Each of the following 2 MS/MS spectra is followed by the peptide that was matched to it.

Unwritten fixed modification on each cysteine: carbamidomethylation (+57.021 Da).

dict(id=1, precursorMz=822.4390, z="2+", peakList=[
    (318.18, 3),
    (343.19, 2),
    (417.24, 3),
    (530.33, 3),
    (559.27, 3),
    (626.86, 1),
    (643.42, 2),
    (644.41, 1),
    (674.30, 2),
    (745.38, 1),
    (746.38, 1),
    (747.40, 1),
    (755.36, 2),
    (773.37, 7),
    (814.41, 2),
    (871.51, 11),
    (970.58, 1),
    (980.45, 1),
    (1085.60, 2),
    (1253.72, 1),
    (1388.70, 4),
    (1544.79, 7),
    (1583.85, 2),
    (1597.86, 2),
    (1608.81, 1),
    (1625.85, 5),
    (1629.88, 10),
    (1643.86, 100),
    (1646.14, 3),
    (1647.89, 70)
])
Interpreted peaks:
- 318.18: y3
- 343.19: b3
- 417.24: y4
- 530.33: y5
- 559.27: b5
- 643.42: y6
- 674.30: b6
- 745.38: a7
- 755.36: b7-H2O
- 773.37: b7
- 871.51: y8
- 970.58: y9
- 1085.60: y10
- 1544.79: y14
- 1643.86: p
Best hit: VKDTDDVPMILVGNK, probability 99%
Backbone bonds with an ion: 9 of 14 | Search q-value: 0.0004 | Precursor neutral mass: 1642.863 Da

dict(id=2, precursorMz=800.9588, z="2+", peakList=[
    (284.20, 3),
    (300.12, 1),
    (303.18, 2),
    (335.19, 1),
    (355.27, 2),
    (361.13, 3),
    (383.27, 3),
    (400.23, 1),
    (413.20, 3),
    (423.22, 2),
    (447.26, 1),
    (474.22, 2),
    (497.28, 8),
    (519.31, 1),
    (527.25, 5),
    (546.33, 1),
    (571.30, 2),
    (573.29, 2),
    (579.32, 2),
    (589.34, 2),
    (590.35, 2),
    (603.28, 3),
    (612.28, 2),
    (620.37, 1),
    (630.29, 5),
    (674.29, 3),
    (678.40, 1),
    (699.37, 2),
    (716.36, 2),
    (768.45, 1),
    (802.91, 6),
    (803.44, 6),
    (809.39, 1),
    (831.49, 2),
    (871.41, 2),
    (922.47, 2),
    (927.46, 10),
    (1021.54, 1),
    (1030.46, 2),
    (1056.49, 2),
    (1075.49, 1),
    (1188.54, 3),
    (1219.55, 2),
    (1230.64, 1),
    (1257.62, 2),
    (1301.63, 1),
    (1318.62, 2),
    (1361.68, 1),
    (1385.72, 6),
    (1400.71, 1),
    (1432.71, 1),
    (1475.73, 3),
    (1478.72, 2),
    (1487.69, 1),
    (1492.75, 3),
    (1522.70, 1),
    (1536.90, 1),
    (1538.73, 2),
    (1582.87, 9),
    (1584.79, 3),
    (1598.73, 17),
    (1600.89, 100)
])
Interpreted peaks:
- 335.19: y3
- 519.31: y5
- 571.30: b5
- 590.35: y6
- 699.37: b6
- 831.49: y8
- 1600.89: p
Best hit: EKAELQAQLAALSTK, probability 90%
Backbone bonds with an ion: 6 of 14 | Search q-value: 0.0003 | Source protein: Golgin subfamily A member 3 (GOLGA3, Q08378) | Precursor neutral mass: 1599.903 Da

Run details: The sample is from Homo sapiens. Enzymatic digestion was performed using trypsin. Instrument of acquisition: Q Exactive. Note that fragments of known charge are reported as if singly charged.